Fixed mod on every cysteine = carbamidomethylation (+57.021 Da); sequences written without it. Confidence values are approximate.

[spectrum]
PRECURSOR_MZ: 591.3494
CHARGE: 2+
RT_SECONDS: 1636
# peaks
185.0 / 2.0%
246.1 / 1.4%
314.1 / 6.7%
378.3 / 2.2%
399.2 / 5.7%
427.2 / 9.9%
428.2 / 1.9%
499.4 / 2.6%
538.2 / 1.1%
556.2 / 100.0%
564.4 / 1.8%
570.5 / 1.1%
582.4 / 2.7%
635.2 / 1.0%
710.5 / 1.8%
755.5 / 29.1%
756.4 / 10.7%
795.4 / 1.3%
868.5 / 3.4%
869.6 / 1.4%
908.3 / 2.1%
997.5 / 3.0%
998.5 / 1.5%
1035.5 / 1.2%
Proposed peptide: LAEIPNVQAVK, probability 99%
Mods: none
Chemical formula: C53H92N14O16
Calculated mass: 1180.6816 Da
Share of listed intensity explained: 43%
Bonds covered: 5 of 10
Residues whose order the peaks leave open: L1-A2, P5-A9
Ions assigned: 755.5: y7, 756.4: y7+i, 427.2: b4, 314.1: b3, 399.2: a4, 868.5: y8, 997.5: y9, 582.4: parent-H2O^2, 499.4: y9^2, 378.3: y7^2, 908.3: a9, 998.5: y9+i, 246.1: y2, 869.6: y8+i, 1035.5: b10

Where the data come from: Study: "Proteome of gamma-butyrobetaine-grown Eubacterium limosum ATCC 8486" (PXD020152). Sampled organism(s): Eubacterium limosum. The sample: strain: ATCC 8486; genome: CP019962.1; material: cells; treatment: gamma-butyrobetaine as growth substrate; dose: 50 mM; medium: defined anaerobic low salt medium. Digestion enzyme: trypsin. Spectra were acquired on Orbitrap Fusion. Fragment masses are of low resolution, good to about 0.5 m/z.